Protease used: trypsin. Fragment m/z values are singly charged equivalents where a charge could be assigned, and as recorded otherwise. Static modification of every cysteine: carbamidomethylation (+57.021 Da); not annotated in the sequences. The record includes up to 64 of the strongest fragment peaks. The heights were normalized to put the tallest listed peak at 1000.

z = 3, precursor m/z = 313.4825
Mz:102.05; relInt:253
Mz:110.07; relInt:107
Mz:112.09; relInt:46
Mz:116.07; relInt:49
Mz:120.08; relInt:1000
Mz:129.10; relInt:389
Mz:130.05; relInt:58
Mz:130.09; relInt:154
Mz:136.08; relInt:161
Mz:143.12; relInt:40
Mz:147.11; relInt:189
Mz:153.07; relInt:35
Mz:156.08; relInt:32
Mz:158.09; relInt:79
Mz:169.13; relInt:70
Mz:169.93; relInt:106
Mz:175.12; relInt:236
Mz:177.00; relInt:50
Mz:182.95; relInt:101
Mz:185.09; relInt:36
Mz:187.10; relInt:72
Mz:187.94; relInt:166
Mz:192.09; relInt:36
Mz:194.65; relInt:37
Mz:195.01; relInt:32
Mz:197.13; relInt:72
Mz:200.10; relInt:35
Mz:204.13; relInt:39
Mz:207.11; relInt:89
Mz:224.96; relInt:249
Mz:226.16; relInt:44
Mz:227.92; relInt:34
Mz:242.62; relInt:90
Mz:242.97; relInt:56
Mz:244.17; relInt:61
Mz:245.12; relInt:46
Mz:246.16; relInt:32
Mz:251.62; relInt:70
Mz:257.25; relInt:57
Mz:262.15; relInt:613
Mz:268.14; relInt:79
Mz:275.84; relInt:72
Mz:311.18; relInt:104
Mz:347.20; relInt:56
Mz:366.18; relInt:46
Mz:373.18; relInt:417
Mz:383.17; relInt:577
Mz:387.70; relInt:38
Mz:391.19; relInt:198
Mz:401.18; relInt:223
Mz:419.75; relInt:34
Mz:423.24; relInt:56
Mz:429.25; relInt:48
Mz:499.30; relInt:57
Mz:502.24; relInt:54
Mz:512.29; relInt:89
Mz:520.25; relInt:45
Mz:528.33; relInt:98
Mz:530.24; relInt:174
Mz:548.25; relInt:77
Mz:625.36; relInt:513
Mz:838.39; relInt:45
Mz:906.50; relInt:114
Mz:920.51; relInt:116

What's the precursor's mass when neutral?
A neutral mass of 937.426 Da follows from (m/z − 1.00728) × 3.

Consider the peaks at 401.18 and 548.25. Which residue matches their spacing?
Peak-to-peak difference 147.07; matches phenylalanine (F), residue mass 147.07.

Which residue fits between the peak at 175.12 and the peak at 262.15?
Here the gap is 87.03, a match for serine (S) with its residue mass of 87.03.

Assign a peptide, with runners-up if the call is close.
ERDFESR
How sure: highly likely, 95%

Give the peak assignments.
{"120.08": "immonium F", "262.15": "y2", "383.17": "b3-H2O", "373.18": "a3", "102.05": "a1", "175.12": "y1", "401.18": "b3", "391.19": "y3", "530.24": "b4-H2O", "158.09": "y1-NH3", "268.14": "b2-H2O", "548.25": "b4", "187.10": "y3-H2O++", "112.09": "immonium R-NH3", "245.12": "y2-NH3", "520.25": "y4-H2O", "192.09": "b3-H2O++"}